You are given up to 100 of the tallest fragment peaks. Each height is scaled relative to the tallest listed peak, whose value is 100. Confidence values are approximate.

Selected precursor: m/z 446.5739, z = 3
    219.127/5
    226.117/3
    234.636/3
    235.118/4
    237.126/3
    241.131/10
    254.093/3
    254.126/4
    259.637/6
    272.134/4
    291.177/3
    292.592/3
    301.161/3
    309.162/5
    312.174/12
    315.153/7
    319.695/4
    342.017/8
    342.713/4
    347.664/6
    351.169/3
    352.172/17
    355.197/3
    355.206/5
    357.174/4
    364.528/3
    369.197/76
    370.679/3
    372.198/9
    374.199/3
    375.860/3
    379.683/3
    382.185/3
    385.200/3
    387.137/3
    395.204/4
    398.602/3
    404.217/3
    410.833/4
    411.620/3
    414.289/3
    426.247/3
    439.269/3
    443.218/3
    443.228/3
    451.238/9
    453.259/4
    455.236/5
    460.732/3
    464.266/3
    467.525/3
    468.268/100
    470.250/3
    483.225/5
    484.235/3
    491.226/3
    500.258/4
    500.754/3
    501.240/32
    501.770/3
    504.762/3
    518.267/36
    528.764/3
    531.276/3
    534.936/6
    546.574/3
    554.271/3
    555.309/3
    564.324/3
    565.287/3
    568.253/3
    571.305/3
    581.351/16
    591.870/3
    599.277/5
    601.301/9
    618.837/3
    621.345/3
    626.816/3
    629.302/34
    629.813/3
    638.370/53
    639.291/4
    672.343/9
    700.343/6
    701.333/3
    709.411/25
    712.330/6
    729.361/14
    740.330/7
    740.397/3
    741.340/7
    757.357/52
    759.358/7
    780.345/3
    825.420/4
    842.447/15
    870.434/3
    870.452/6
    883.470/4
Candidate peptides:
1. TRNEQAGIVGHR [0.99]
Mods: none | Chemical formula: C54H92N22O18 | Error: +2.9 ppm | Residues whose order the peaks leave open: R2-N3, H11-R12
Annotation: 234.64 = y4^2 | 241.13 = b2-NH3 | 291.18 = y5^2 | 312.17 = y2 | 315.15 = b5^2 | 319.70 = y6^2 | 352.17 = y3-NH3 | 355.21 = y7^2 | 369.20 = y3 | 372.20 = b3 | 451.24 = y4-NH3 | 468.27 = y4 | 483.23 = b4-H2O | 501.24 = b4 | 504.76 = b10-H2O^2 | 564.32 = y5-NH3 | 581.35 = y5 | 601.30 = a5 | 618.84 = y11^2 | 621.35 = y6-NH3 | 629.30 = b5 | 638.37 = y6 | 672.34 = a6 | 700.34 = b6 | 709.41 = y7 | 729.36 = a7 | 740.33 = b7-NH3 | 757.36 = b7 | 842.45 = a8 | 870.43 = b8

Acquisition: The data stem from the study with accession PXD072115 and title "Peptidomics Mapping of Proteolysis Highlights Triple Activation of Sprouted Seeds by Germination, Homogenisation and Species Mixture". The study examines how germination, homogenisation of sprouts and co-incubation of homogenates from different species enhance proteolysis of seed proteins. Peptides released from chickpea, lentil, mung bean and broccoli were profiled in soaked seeds, sprouted seeds, and homogenised sprouts incubated alone or mixed with other species. Analysis was carried out on timsTOF Pro.